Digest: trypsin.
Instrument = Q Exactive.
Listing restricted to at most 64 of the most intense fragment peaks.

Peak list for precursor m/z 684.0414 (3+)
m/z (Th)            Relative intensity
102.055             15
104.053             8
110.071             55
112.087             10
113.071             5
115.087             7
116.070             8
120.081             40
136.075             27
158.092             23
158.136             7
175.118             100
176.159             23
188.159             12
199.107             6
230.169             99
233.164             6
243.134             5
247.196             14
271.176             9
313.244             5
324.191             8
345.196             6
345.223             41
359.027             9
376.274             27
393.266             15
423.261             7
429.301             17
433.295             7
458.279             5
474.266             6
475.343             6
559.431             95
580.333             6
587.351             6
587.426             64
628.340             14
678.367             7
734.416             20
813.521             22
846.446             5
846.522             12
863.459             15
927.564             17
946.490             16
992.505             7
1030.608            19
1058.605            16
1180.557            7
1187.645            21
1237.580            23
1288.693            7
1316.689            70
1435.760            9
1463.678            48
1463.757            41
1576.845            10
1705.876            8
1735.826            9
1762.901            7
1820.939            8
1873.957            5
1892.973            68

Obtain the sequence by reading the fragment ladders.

The 3+ precursor ion, m/z 684.0414, has neutral mass 2049.102 Da.

y series from the C-terminal end, starting value H2O + H+ (19.018):
y1 175.118: +156.100 = R
y3 345.223: +170.105 = a gap consistent with A + V, or G + L/I
y4 474.266: +129.043 = E
y5 587.351: +113.085 = L/I
y6 734.416: +147.065 = F
y7 863.459: +129.043 = E
y8 992.505: +129.046 = E
y10 1180.557: +188.052 = a gap consistent with G + M
y11 1237.580: +57.023 = G
y13 1463.678: +226.098 = a gap consistent with E + P
Taking the last y ion from MH+ leaves 586.43 = K(+229.16) with the terminal +229.16

We read the b series from the N-terminus, starting from a proton (1.007):
b1 587.426: +586.419 = K(+229.16) with the terminal +229.16
b3 813.521: +226.095 = a gap consistent with E + P
b? 927.564: +114.043 = a gap consistent with N, or G + G
b? 1058.605: +131.041 = M
b? 1187.645: +129.040 = E
b? 1316.689: +129.044 = E
b? 1463.757: +147.068 = F
b? 1576.845: +113.088 = L/I
b? 1705.876: +129.031 = E
b? 1762.901: +57.025 = G
Remainder from the last b ion to MH+ minus water: 269.20 = a gap consistent with L/I + R

Between the cleavages of b 927.564 and y 1180.557, by the precursor mass: 57.00 = G
Between the cleavages of b 1762.901 and y 175.118, by the precursor mass: 113.10 = L/I

These singly charged ions give only part of the sequence: [TMT6plex]-K[TMT6plex][226.095 Da]GGMEEFLEGLR. Mass does not tell L from I, so L stands for either.

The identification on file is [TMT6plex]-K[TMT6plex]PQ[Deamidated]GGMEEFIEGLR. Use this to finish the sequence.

PQ[Deamidated] weighs 226.095, for the gap of 226.095.
Peptide mass: 2049.097 Da (calculated).

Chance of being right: 98%
Ions assigned: 102.06 -> imm E, 104.05 -> imm M, 112.09 -> imm R-NH3, 120.08 -> imm F, 158.09 -> y(1)-NH3+, 175.12 -> y(1)+, 230.17 -> whole tag, 243.13 -> internal IE, 271.18 -> y(2)-NH3+, 345.22 -> y(3)+, 474.27 -> y(4)+, 559.43 -> a(1)+, 587.35 -> y(5)+, 587.43 -> b(1)+, 678.37 -> precursor-NH3+++, 734.42 -> y(6)+, 813.52 -> b(3)+, 863.46 -> y(7)+, 927.56 -> b(5)+, 992.51 -> y(8)+, 1030.61 -> a(6)+, 1058.61 -> b(6)+, 1180.56 -> y(10)+, 1187.65 -> b(7)+, 1237.58 -> y(11)+, 1288.69 -> a(8)+, 1316.69 -> b(8)+, 1435.76 -> a(9)+, 1463.68 -> y(13)+, 1463.76 -> b(9)+, 1576.85 -> b(10)+, 1705.88 -> b(11)+, 1762.90 -> b(12)+